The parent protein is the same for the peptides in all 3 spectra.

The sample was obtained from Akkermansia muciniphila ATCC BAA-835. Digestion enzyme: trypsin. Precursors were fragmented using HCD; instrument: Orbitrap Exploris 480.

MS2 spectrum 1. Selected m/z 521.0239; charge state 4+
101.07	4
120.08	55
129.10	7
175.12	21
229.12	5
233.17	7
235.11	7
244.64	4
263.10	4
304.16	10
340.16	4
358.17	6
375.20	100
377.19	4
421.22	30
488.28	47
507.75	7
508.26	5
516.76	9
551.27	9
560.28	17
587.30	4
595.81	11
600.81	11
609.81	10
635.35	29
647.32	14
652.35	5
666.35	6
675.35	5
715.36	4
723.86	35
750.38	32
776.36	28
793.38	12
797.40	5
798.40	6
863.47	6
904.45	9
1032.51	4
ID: RYTPEEKQSVLDFIAER
Assignment confidence: 0.99
Other candidates: -
Annotation:
101.07	imm(Q)
120.08	imm(F)
175.12	y1
229.12	internal LD
235.11	internal DF-CO
244.64	y4++
263.10	internal DF
304.16	y2
358.17	y3-NH3
375.20	y3
421.22	b3
488.28	y4
507.75	b8-H2O++
516.76	b8++
551.27	b9-H2O++
560.28	b9++
600.81	b10-H2O++
609.81	b10++
635.35	y5
647.32	b5
666.35	b11++
715.36	b12-NH3++
723.86	b12++
750.38	y6
776.36	b6
797.40	b13++
863.47	y7
904.45	b7
1032.51	b8

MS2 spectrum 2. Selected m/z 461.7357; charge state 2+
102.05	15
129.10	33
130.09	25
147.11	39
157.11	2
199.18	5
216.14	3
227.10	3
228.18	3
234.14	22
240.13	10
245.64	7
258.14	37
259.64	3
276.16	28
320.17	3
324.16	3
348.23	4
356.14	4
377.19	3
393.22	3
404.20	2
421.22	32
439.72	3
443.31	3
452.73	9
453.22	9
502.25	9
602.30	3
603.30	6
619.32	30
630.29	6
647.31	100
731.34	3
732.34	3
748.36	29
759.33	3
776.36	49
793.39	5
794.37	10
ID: RYTPEEK
Assignment confidence: 0.99
Other candidates: -
Annotation:
102.05	imm(E)
129.10	y1-H2O
130.09	y1-NH3
147.11	y1
227.10	internal PE
258.14	y2-H2O
259.64	b4++
276.16	y2
320.17	b2
324.16	b5++
356.14	internal PEE
393.22	a3
404.20	b3-NH3
421.22	b3
452.73	precursor-H2O++
453.22	precursor-NH3++
502.25	y4
603.30	y5
619.32	a5
630.29	b5-NH3
647.31	b5
748.36	a6
759.33	b6-NH3
776.36	b6

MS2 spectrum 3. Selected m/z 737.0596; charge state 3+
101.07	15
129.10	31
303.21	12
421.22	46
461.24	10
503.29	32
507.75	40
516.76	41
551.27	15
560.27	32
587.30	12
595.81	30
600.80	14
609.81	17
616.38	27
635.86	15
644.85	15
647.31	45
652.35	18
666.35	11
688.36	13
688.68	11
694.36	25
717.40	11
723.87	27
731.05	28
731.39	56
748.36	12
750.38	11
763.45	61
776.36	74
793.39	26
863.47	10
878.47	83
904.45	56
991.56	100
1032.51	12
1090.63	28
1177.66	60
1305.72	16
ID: RYTPEEKQSVLDFIAERK
Assignment confidence: 0.99
Other candidates: -
Annotation:
101.07	imm(Q)
129.10	y1-H2O
303.21	y2
421.22	b3
503.29	y4
507.75	b8-H2O++
516.76	b8++
551.27	b9-H2O++
560.27	b9++
600.80	b10-H2O++
609.81	b10++
616.38	y5
644.85	y11-NH3++
647.31	b5
666.35	b11++
717.40	y12++
723.87	b12++
731.05	precursor-H2O+++
731.39	precursor-NH3+++
748.36	a6
763.45	y6
776.36	b6
878.47	y7
904.45	b7
991.56	y8
1032.51	b8
1090.63	y9
1177.66	y10
1305.72	y11

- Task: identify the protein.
  Transposase IS3/IS911 family protein (Amuc_0127, B2ULS7).

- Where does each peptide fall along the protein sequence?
  RYTPEEK (12-18), RYTPEEKQSVLDFIAER (12-28), RYTPEEKQSVLDFIAERK (12-29).

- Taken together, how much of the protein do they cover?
  They cover 18 of 126 residues (14%).